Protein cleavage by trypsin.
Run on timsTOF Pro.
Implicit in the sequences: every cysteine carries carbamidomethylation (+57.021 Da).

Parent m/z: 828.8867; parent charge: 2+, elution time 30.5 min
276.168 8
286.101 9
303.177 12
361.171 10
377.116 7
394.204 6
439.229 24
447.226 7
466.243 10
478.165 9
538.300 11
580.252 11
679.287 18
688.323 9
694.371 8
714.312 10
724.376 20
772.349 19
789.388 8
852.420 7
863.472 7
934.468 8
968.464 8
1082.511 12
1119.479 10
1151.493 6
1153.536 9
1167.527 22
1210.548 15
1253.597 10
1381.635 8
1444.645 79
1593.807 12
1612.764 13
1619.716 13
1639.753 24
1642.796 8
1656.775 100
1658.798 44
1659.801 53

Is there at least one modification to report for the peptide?
Yes, list oxidation on M4.

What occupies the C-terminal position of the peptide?
R, that is, arginine.

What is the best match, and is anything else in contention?
IVSM[Oxidation]GADDQWVYTR (confidence 0.99)

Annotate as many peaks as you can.
276.168: y2 | 439.229: y3 | 538.300: y4 | 724.376: y5 | 852.420: y6 | 1082.511: y8 | 1153.536: y9 | 1210.548: y10 | 679.287: y11 2+ | 1444.645: y12 | 772.349: y13 2+ | 447.226: b4 | 1119.479: b10 | 1381.635: b12 | 714.312: y12-NH3 2+ | 1656.775: p

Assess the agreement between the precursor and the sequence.
With a calculated m/z of 828.8880, the error comes to -1.5 ppm.

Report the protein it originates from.
SusC-like TonB-dependent receptor (Fjoh_3882, A5FD25), residues 395 to 408.

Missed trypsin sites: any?
Count: 0.

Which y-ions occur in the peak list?
y2, y3, y4, y5, y6, y8, y9, y10, y11, y12 and y13.